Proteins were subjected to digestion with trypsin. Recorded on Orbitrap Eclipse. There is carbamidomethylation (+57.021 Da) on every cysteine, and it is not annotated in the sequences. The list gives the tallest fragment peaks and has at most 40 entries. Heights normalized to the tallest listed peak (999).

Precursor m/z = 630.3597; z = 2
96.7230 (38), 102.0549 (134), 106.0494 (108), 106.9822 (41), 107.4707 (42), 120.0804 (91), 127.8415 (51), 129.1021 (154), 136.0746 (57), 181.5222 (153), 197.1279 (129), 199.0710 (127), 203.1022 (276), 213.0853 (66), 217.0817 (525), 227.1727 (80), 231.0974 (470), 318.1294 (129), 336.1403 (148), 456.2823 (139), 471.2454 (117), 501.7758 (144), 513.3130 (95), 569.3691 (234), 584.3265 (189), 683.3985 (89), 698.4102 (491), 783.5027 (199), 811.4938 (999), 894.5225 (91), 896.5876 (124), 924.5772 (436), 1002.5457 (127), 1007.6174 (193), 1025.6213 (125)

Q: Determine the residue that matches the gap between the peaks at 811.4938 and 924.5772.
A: Delta = 113.0834; match: leucine or isoleucine (L/I) (residue mass 113.0841).

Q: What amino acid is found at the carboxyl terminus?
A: S (serine).

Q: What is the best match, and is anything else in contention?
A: KVDLIELITES
ID confidence: almost certain, 99%
Alternative assignments: none found

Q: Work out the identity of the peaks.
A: 102.0549 Imm-E | 106.0494 y1 | 203.1022 internal TE-CO | 213.0853 internal TE-H2O | 217.0817 y2-H2O | 231.0974 internal TE | 318.1294 y3-H2O | 336.1403 y3 | 456.2823 b4 | 471.2454 internal DLIE | 513.3130 b9²⁺ | 569.3691 b5 | 698.4102 b6 | 783.5027 a7 | 811.4938 b7 | 896.5876 a8 | 924.5772 b8 | 1007.6174 b9-H2O | 1025.6213 b9

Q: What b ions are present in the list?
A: b4, b5, b6, b7, b8 and b9.

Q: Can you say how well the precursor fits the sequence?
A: We calculate m/z 630.3583, so the error is +2.2 ppm.

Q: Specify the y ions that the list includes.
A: y1 and y3.

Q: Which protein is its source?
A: Rho termination factor-like N-terminal domain-containing protein (KIW84_061499, A0A9D5A4I8, Pisum sativum), residues 364 to 374.